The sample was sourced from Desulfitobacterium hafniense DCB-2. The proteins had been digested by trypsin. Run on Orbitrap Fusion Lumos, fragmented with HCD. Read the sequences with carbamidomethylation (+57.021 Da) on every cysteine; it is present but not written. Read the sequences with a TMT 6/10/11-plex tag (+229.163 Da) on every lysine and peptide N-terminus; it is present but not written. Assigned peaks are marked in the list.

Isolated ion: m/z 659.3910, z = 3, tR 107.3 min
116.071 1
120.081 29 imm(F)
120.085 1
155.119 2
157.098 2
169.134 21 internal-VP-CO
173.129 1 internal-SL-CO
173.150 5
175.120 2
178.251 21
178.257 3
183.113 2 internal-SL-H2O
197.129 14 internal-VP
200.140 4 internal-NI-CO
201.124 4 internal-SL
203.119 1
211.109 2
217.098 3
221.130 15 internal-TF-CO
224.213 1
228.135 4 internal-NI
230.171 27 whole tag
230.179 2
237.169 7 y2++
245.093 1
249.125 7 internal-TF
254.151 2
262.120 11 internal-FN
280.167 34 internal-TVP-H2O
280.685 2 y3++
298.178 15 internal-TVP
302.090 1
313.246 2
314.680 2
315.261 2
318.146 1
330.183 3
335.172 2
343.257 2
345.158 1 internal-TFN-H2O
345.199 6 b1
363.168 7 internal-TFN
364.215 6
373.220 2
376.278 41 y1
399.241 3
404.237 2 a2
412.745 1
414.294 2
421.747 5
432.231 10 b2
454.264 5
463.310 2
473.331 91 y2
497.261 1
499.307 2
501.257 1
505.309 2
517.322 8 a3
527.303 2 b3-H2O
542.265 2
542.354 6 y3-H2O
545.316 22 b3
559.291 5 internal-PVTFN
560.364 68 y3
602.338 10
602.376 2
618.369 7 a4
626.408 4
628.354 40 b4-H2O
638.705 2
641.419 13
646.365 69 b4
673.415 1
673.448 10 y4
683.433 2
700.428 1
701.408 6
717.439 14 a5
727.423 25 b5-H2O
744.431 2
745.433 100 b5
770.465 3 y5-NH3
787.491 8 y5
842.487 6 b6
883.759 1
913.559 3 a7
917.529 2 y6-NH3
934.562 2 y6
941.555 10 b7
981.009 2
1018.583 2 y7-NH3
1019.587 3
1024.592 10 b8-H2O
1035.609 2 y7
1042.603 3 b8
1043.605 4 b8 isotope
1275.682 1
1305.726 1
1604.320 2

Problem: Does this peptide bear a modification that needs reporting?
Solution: No, none.

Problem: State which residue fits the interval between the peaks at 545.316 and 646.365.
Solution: The distance between the peaks is 101.049, which fits the residue mass of threonine (T), 101.048.

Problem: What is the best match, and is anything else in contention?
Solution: DSLTVPVTFNISPK
Match confidence: 99%

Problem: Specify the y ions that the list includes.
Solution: y1, y2, y3, y4, y5, y6 and y7.